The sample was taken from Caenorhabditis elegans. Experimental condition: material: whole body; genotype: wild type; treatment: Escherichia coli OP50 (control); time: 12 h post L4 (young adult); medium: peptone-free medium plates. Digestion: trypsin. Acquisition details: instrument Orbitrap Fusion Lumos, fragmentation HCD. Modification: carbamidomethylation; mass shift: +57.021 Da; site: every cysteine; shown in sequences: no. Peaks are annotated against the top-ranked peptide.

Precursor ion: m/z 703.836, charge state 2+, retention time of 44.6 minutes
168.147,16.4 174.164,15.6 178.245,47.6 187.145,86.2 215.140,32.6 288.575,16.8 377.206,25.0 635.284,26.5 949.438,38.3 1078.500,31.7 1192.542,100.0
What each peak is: 377.206: y3 +TEK | 635.284: y5 +EE | 949.438: y8 +NTV | 1078.500: y9 +E | 1192.542: y10 +N | 215.140: b2 +TL | 187.145: a2
Call: TLNENTVEETEK
Probability correct: 90%
Modifications: none
Organism: Caenorhabditis elegans
Order taken from the database: T1-L2, N5-V7, T10-K12